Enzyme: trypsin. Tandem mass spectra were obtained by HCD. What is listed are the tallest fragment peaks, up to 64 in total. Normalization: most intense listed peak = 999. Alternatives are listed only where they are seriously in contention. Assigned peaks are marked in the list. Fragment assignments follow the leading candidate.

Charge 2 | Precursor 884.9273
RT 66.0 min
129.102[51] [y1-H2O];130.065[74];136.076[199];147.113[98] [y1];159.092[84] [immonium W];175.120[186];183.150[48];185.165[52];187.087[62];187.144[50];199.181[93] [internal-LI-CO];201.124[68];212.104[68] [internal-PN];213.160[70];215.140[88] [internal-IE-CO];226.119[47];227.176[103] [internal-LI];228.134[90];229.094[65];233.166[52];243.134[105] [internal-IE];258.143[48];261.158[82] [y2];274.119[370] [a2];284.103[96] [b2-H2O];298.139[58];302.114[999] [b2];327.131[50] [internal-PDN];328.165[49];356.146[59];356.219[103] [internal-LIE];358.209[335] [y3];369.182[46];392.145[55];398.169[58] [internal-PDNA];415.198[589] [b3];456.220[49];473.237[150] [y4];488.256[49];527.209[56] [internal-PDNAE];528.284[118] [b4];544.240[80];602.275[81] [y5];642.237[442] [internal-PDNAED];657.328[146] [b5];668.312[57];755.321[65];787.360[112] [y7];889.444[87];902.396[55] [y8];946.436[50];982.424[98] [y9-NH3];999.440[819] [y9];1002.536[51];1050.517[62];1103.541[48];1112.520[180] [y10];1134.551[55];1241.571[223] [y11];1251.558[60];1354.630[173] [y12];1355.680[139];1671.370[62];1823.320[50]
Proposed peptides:
#1 DWLIEIPDNAEDPNK (0.99)
Modified residues: none
Formula: C78H117N19O28
Theoretical neutral mass: 1767.8315 Da
Share of listed intensity explained: 72%
Bond coverage: 12 of 14
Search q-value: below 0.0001
Neutral mass: 1767.840 Da